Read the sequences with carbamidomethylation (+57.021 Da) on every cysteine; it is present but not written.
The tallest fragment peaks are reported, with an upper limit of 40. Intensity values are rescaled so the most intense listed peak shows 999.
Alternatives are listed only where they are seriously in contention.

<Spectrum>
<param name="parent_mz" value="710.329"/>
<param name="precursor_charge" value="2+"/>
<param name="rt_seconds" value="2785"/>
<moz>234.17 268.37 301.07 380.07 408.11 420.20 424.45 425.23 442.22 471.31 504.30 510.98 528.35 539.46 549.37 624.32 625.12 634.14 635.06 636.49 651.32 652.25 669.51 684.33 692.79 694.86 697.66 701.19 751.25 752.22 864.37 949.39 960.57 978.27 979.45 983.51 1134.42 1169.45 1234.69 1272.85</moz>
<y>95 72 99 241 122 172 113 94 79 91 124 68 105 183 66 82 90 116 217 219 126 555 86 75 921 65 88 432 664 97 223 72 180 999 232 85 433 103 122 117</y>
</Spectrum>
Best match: NGNGVNLN[Deamidated]SEWSK
Estimated probability: 0.99
Modified residues: deamidation on N8
Calculated mass: 1418.6426 Da
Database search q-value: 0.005
Protein: Uncharacterized protein (NPIL_72661, A0A8X6MMH5)
Protein's organism: Nephila pilipes
Residues the ladder does not order: N1-G2, S12-K13
Ions assigned:
m/z 234.17: y2
m/z 420.20: y3
m/z 549.37: y4
m/z 636.49: y5
m/z 751.25: y6
m/z 864.37: y7
m/z 978.27: y8
m/z 539.46: y9(2+)
m/z 1134.42: y10
m/z 625.12: y11(2+)
m/z 442.22: b5
m/z 669.51: b7
m/z 651.32: b7-H2O
m/z 652.25: b7-NH3
m/z 983.51: b10-NH3
m/z 1169.45: b11-NH3
m/z 701.19: precursor-H2O(2+)
m/z 752.22: y6 isotope
m/z 979.45: y8 isotope

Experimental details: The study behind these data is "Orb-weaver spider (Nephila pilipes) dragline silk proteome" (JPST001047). Sample source (organism): Nephila pilipes. Digest: trypsin. Instrument used: LTQ Orbitrap. Expect fragment mass errors of up to 0.5 m/z.